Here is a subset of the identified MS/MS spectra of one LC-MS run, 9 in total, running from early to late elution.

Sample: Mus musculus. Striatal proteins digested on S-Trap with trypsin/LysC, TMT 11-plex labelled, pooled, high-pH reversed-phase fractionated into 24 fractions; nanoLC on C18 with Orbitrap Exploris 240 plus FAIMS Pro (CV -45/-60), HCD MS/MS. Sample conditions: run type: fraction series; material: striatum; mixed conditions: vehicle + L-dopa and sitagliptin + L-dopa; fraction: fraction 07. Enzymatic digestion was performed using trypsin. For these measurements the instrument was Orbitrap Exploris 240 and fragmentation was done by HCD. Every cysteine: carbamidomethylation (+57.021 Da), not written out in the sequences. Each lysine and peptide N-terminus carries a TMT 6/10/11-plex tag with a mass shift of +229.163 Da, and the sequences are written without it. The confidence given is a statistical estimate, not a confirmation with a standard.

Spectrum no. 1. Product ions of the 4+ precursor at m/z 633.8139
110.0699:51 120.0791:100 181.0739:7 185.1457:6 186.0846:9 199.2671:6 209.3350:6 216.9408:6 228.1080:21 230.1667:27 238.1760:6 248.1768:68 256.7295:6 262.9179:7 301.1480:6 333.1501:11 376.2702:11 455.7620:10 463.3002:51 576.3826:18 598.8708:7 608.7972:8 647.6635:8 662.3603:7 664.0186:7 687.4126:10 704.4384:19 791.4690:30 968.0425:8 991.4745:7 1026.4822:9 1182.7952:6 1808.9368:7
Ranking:
1. FGQM(ox)LGSNM(ox)TEFHSQISK (90%)
Calculated mass: 2531.2554 Da | Error: -11.4 ppm | Observed mass: 2531.226 Da
Explained peaks: imm H 110.0699, imm F 120.0791, int. GQ 186.0846, cleaved tag 230.1667, y1 376.2702, y6-H2O 2+ 455.7620, y2 463.3002, y3 576.3826, y4-NH3 687.4126, y4 704.4384, y5 791.4690

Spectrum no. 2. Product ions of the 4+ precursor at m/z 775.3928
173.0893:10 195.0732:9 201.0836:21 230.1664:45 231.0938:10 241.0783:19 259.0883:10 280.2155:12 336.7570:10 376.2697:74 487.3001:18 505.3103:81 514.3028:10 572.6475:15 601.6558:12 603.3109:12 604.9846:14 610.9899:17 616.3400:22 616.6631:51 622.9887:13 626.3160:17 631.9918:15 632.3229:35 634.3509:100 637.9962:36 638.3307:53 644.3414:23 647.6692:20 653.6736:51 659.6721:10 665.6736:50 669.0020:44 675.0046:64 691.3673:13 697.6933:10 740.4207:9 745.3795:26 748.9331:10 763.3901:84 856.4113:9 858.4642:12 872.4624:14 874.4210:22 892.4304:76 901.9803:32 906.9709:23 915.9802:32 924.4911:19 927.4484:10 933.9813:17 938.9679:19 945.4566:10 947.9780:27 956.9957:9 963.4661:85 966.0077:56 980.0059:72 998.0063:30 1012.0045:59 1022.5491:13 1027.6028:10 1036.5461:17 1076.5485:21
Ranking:
1. KLM(ox)EDRIAECSSQLAEEEEK (90%)
Calculated mass: 3097.5880 Da | Error: -14.8 ppm | Observed mass: 3097.542 Da
Explained peaks: int. AE-CO 173.0893, int. AE 201.0836, cleaved tag 230.1664, int. EE-CO 231.0938, int. EE-H2O 241.0783, int. EE 259.0883, y1 376.2697, y2-H2O 487.3001, y2 505.3103, b11 3+ 603.3109, y3-H2O 616.3400, b12 3+ 632.3229, y3 634.3509, b13 3+ 675.0046, y4-H2O 745.3795, y4 763.3901, y5-H2O 874.4210, y5 892.4304, b12-H2O 2+ 938.9679, y6-H2O 945.4566, b12 2+ 947.9780, y6 963.4661, b13 2+ 1012.0045, b5-CH4SO 1027.6028, y7 1076.5485

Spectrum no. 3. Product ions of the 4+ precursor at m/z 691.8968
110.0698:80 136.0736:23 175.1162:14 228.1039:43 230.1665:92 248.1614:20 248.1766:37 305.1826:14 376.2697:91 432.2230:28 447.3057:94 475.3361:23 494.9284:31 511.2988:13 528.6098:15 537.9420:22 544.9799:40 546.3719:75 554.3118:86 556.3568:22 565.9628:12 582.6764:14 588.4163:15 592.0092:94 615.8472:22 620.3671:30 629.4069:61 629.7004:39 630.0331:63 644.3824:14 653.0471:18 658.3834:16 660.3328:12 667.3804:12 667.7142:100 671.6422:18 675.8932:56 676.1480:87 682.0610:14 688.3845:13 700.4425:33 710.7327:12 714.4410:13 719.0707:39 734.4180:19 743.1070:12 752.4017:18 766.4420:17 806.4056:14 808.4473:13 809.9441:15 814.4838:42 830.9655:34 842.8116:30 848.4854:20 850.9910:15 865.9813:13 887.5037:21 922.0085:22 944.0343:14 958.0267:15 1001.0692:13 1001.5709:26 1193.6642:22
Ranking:
1. SDQQKKEELLNAM(ox)VAK (99%)
Calculated mass: 2763.5976 Da | Error: -14.3 ppm | Observed mass: 2763.558 Da
Explained peaks: cleaved tag 230.1665, y1 376.2697, b2 432.2230, y2 447.3057, b7 3+ 511.2988, y3 546.3719, b8 3+ 554.3118, b9 3+ 592.0092, y4-CH4SO 629.4069, b10 3+ 629.7004, b10 3+ isotope 630.0331, b11 3+ 667.7142, prec-CH4SO 4+ 675.8932, prec-CH4SO 4+ isotope 676.1480, y5-CH4SO 700.4425, b7 2+ 766.4420, y6-CH4SO 814.4838, b8 2+ 830.9655, b9 2+ 887.5037, b11 2+ 1001.0692, b11 2+ isotope 1001.5709

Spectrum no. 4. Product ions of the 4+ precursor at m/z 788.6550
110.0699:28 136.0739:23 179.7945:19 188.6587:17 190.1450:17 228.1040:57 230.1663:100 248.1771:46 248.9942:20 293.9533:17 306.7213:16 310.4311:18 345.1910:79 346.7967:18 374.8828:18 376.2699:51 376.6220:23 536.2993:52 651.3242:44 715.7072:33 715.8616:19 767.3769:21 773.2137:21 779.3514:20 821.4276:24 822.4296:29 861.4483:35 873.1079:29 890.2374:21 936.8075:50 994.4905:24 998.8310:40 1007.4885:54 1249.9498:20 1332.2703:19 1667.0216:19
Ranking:
1. DPNCKLEDKIEDGEAVDCK (90%)
Calculated mass: 3150.6348 Da | Error: -13.9 ppm | Observed mass: 3150.591 Da
Explained peaks: cleaved tag 230.1663, b1 345.1910, y1 376.2699, y2 536.2993, y3 651.3242, b12 3+ 715.7072, b8 2+ 715.8616, y5 821.4276, y11 2+ 861.4483, y7 1007.4885

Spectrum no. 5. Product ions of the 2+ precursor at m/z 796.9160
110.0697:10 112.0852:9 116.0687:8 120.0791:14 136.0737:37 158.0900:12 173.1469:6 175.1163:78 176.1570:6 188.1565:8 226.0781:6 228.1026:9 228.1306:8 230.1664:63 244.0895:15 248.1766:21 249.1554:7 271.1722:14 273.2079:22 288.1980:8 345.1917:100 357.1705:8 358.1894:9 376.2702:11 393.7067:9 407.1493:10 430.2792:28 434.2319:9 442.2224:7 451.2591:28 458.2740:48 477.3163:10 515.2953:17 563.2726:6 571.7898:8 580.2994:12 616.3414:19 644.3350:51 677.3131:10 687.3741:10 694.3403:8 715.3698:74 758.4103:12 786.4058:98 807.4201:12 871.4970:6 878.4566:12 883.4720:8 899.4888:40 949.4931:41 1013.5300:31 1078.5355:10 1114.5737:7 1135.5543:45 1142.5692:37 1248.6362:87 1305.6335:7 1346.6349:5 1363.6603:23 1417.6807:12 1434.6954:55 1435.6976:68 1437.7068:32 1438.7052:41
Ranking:
1. DLGEAALNEYLR (99%)
Calculated mass: 1591.8409 Da | Error: -14.7 ppm | Observed mass: 1591.817 Da
Explained peaks: imm R-NH3 112.0852, imm Y 136.0737, y1-NH3 158.0900, y1 175.1163, int. NE-H2O 226.0781, int. LN 228.1306, cleaved tag 230.1664, int. NE 244.0895, y2-NH3 271.1722, y2 288.1980, b1 345.1917, int. LNE 357.1705, int. NEY 407.1493, a2 430.2792, y3-NH3 434.2319, y3 451.2591, b2 458.2740, b3 515.2953, y4-NH3 563.2726, y4 580.2994, a4 616.3414, b4 644.3350, y5-NH3 677.3131, a5 687.3741, y5 694.3403, b5 715.3698, a6 758.4103, b6 786.4058, y6 807.4201, a7 871.4970, y7 878.4566, b7 899.4888, y8 949.4931, b8 1013.5300, y9 1078.5355, a9 1114.5737, y10 1135.5543, b9 1142.5692, y11 1248.6362, b10 1305.6335

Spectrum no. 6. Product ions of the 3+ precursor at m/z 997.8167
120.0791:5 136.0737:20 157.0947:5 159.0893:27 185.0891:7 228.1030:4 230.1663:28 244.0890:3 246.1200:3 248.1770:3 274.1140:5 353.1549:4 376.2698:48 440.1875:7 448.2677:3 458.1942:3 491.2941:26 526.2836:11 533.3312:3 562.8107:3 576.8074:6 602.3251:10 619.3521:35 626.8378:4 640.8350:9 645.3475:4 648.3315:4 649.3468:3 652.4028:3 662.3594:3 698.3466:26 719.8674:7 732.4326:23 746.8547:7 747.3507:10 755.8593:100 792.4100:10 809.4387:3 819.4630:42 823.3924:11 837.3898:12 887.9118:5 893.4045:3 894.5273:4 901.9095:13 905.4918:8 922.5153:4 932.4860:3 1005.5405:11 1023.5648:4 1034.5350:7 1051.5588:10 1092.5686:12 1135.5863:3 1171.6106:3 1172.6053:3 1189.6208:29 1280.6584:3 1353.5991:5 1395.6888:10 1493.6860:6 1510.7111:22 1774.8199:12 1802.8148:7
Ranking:
1. FREFLETQDDYEPSWSLQDK (99%)
Calculated mass: 2990.4704 Da | Error: -14.1 ppm | Observed mass: 2990.428 Da
Explained peaks: imm F 120.0791, imm Y 136.0737, int. PS-CO 157.0947, imm W 159.0893, int. PS 185.0891, cleaved tag 230.1663, int. QD 244.0890, int. SW-CO 246.1200, int. SW 274.1140, y1 376.2698, int. PSWS 458.1942, y2 491.2941, b6 2+ 526.2836, b2 533.3312, b7 2+ 576.8074, y3-NH3 602.3251, y3 619.3521, b8 2+ 640.8350, b3-NH3 645.3475, b9 2+ 698.3466, y4 732.4326, b10-H2O 2+ 746.8547, b10-NH3 2+ 747.3507, b10 2+ 755.8593, b4-NH3 792.4100, b4 809.4387, y5 819.4630, b11 2+ 837.3898, b12-NH3 2+ 893.4045, a5 894.5273, b12 2+ 901.9095, b5-NH3 905.4918, b5 922.5153, y6 1005.5405, a6 1023.5648, b6-NH3 1034.5350, b6 1051.5588, y7 1092.5686, b7-NH3 1135.5863, y8-H2O 1171.6106, y8-NH3 1172.6053, y8 1189.6208, b8 1280.6584, b9 1395.6888, b10-NH3 1493.6860, b10 1510.7111, a12 1774.8199, b12 1802.8148

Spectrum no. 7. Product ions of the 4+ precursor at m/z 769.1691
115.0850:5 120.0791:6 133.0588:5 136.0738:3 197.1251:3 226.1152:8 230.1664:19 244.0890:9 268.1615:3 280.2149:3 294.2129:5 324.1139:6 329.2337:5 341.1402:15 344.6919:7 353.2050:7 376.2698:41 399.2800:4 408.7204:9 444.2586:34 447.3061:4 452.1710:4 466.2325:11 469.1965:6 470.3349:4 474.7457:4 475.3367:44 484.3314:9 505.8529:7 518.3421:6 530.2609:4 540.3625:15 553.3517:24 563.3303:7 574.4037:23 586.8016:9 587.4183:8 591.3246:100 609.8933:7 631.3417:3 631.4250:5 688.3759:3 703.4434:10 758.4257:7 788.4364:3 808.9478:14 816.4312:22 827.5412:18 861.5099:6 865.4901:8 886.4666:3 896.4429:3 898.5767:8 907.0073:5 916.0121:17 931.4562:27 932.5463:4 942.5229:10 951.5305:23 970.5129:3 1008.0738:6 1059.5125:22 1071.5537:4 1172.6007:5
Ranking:
1. VDFPQDQLATLTGRIQEAGTEVVK (99%)
Calculated mass: 3072.6861 Da | Error: -12.6 ppm | Observed mass: 3072.647 Da
Explained peaks: imm F 120.0791, int. PQ 226.1152, cleaved tag 230.1664, int. QD 244.0890, b1 329.2337, int. PQD 341.1402, y1 376.2698, b2 444.2586, int. PQDQ 469.1965, y2 475.3367, a3 563.3303, y3 574.4037, b3 591.3246, b4 688.3759, y4 703.4434, y12 2+ 758.4257, a5 788.4364, y13 2+ 808.9478, b5 816.4312, y6 861.5099, y14 2+ 865.4901, b14 2+ 886.4666, y15-H2O 2+ 907.0073, y15 2+ 916.0121, b6 931.4562, y7 932.5463, y16-H2O 2+ 942.5229, y16 2+ 951.5305, y17 2+ 1008.0738, b7 1059.5125, b17 2+ 1071.5537, b8 1172.6007

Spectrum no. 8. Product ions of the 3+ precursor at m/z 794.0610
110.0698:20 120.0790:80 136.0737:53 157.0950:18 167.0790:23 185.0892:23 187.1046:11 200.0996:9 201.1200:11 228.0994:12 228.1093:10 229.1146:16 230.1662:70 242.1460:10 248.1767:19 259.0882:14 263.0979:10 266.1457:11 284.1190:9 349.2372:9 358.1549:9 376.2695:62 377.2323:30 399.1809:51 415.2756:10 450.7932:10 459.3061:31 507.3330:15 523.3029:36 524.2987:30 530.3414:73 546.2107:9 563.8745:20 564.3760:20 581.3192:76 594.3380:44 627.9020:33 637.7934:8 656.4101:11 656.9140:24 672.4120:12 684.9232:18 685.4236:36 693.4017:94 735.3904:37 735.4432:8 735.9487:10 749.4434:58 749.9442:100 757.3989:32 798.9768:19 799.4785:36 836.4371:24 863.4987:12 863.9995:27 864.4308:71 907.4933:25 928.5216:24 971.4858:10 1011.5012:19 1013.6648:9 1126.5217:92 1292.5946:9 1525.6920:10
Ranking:
1. FFGPGEFDPSVDVYAM(ox)K (99%)
Calculated mass: 2379.1863 Da | Error: -10.5 ppm | Observed mass: 2379.161 Da
Explained peaks: imm F 120.0790, imm Y 136.0737, cleaved tag 230.1662, int. PGE 284.1190, a1 349.2372, y1 376.2695, b1 377.2323, int. DPSV 399.1809, y2-CH4SO 459.3061, y2 523.3029, b2 524.2987, y3-CH4SO 530.3414, int. PGEFD 546.2107, b3 581.3192, y3 594.3380, y4-CH4SO 693.4017, b5 735.3904, y4 757.3989, a6 836.4371, b6 864.4308, y6-CH4SO 907.4933, y6 971.4858, b7 1011.5012, b8 1126.5217, b10-H2O 1292.5946

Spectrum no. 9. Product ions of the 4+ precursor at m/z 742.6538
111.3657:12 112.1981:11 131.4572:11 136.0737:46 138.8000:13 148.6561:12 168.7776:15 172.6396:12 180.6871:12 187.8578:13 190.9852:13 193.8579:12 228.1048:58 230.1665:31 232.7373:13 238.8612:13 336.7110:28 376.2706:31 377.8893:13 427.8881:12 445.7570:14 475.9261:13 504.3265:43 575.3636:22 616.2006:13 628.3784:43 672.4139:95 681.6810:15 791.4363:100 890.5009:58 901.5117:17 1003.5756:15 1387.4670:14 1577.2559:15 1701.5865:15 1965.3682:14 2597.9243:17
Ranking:
1. VEAVYVLGTQLWTDVYSAAPAGAK (90%)
Calculated mass: 2966.6159 Da | Error: -10.0 ppm | Observed mass: 2966.586 Da
Explained peaks: imm Y 136.0737, cleaved tag 230.1665, y5 2+ 336.7110, y1 376.2706, y3 504.3265, y4 575.3636, b4 628.3784, y5 672.4139, b5 791.4363, b6 890.5009, y8 901.5117